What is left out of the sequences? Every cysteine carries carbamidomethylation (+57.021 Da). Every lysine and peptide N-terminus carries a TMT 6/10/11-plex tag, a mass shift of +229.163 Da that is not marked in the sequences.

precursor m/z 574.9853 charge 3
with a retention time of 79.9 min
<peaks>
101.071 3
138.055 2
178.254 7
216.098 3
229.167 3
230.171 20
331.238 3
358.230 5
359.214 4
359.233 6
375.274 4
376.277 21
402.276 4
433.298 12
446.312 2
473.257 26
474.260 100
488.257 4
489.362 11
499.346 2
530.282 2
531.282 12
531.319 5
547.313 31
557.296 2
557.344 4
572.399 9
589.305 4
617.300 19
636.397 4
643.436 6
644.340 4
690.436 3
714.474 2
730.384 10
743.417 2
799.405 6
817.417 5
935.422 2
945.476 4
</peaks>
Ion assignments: 376.277 is y1, 489.362 is y2, 636.397 is y3, 359.214 is b1, 488.257 is b2, 617.300 is b3, 730.384 is b4, 817.417 is b5, 945.476 is b6, 572.399 is y3-64, 643.436 is y4-64, 714.474 is y5-64, 799.405 is b5-18, 589.305 is a3, 101.071 is imm Q, 230.171 is cleaved tag
Hits:
1. EEELSQAAM(+15.99)LK, 99%
Modifications: oxidation on M9; Theoretical neutral mass: 1721.9275 Da; Error: +3.8 ppm; Matched intensity: 35%; Backbone bonds with an ion: 9 of 10; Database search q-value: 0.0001; Protein match: Phenylalanine--tRNA ligase alpha subunit (pheS, B8G0L8); Protein positions: 76-86; Organism: Desulfitobacterium hafniense

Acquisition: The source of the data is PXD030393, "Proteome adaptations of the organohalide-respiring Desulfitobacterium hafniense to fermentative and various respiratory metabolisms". Organism(s): Desulfitobacterium hafniense DCB-2. The sample: strain: DCB-2; material: cells; extract: OFF-Gel peptide fraction; fraction: 01. Digestion: trypsin. How were the spectra acquired? On Orbitrap Fusion Lumos, using HCD.